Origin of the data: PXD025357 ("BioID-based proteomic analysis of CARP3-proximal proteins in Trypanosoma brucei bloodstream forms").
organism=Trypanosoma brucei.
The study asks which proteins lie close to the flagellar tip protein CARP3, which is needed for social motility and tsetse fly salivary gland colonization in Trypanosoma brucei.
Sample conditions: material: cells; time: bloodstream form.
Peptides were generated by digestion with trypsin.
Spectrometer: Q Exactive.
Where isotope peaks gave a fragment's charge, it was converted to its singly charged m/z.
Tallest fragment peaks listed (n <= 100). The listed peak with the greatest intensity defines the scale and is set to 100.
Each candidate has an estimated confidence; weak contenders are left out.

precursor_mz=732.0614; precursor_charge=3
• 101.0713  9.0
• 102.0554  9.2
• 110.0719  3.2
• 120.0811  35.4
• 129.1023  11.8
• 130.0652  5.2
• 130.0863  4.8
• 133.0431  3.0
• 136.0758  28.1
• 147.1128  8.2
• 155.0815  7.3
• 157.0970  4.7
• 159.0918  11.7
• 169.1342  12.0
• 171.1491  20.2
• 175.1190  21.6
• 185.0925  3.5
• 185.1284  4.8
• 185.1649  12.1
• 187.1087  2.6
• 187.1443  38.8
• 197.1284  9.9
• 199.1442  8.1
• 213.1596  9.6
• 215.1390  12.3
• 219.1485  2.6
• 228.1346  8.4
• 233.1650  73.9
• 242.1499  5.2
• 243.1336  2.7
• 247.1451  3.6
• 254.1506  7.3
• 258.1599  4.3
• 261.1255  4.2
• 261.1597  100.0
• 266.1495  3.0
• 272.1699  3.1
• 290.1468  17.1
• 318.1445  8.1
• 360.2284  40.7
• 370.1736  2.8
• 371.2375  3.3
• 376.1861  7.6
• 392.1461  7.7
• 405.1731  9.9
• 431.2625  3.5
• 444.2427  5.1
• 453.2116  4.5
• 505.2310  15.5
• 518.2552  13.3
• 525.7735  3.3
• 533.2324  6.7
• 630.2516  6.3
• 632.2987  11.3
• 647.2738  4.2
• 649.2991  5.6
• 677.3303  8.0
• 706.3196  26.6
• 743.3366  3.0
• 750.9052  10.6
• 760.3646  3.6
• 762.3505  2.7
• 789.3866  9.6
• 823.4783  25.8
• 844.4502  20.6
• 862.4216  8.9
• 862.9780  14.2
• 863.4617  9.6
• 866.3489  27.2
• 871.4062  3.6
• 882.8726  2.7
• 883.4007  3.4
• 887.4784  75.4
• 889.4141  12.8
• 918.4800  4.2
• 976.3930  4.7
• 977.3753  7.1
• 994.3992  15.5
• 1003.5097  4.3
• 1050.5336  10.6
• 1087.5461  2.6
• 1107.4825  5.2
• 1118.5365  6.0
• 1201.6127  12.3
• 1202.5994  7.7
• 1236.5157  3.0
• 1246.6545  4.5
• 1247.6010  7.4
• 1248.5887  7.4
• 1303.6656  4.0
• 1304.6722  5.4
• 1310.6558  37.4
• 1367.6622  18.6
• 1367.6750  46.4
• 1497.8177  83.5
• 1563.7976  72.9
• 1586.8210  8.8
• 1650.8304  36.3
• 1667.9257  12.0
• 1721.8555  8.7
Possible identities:
1. LFVIASPVGPYYPSGM(+15.99)KPVR - confident
Modifications: oxidation on M16
Elemental formula: C104H160N24O26S
Monoisotopic mass: 2193.1656 Da
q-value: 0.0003
Neutral mass: 2193.162 Da
Marked peaks: 120.0811 is Imm-F, 129.1023 is internal VG-CO, 136.0758 is Imm-Y, 155.0815 is internal GP, 157.0970 is internal VG, 169.1342 is internal PV-CO, 175.1190 is y1, 185.0925 is internal SP, 185.1284 is internal IA, 185.1649 is internal VI-CO, 197.1284 is internal PV, 213.1596 is internal VI, 219.1485 is internal FV-CO, 233.1650 is a2, 247.1451 is internal FV, 254.1506 is internal PVG, 261.1255 is internal PY, 261.1597 is b2, 318.1445 is internal GPY, 360.2284 is b3, 371.2375 is y3, 431.2625 is internal FVIA, 444.2427 is y8(2+), 525.7735 is y9(2+), 677.3303 is internal PVGPYY, 823.4783 is y8-CH4SO, 887.4784 is y8, 1050.5336 is y9, 1246.6545 is y11-CH4SO, 1310.6558 is y11, 1367.6750 is y12, 1563.7976 is y14, 1650.8304 is y15, 1721.8555 is y16